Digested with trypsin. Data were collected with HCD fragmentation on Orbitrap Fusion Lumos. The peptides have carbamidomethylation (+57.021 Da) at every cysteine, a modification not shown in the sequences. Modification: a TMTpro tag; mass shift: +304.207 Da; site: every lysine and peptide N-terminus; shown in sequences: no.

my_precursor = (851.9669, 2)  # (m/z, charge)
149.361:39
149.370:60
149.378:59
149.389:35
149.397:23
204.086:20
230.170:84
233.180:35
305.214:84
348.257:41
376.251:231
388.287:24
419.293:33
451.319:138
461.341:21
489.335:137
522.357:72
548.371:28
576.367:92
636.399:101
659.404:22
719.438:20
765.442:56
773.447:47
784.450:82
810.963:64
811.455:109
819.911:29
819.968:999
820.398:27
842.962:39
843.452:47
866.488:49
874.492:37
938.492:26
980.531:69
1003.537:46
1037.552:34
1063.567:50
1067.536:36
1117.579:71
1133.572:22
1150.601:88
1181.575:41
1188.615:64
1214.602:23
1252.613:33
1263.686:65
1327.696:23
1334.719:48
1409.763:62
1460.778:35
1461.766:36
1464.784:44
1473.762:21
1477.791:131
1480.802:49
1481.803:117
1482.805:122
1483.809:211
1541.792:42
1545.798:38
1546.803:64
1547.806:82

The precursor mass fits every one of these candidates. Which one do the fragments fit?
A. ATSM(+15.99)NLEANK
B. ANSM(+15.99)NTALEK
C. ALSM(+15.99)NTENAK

C - ALSM(+15.99)NTENAK. Matched ions (b and y): 8 for A, 4 for B and 14 for C.

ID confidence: confident, 99%
Identified fragments:
451.319 y1 +K
522.357 y2 +A
636.399 y3 +N
765.442 y4 +E
866.488 y5 +T
980.531 y6 +N
1214.602 y8 +SM(+15.99)
376.251 b1 +A
489.335 b2 +L
576.367 b3 +S
938.492 b6 +M(+15.99)NT
1067.536 b7 +E
1181.575 b8 +N
1252.613 b9 +A
1063.567 y7-CH4SO
1150.601 y8-CH4SO
1263.686 y9-CH4SO
659.404 b4-CH4SO
773.447 b5-CH4SO
874.492 b6-CH4SO
1003.537 b7-CH4SO
1117.579 b8-CH4SO
1188.615 b9-CH4SO
348.257 a1
461.341 a2
548.371 a3
819.968 p-CH4SO²⁺
842.962 p-H2O²⁺
843.452 p-NH3²⁺
305.214 tag ion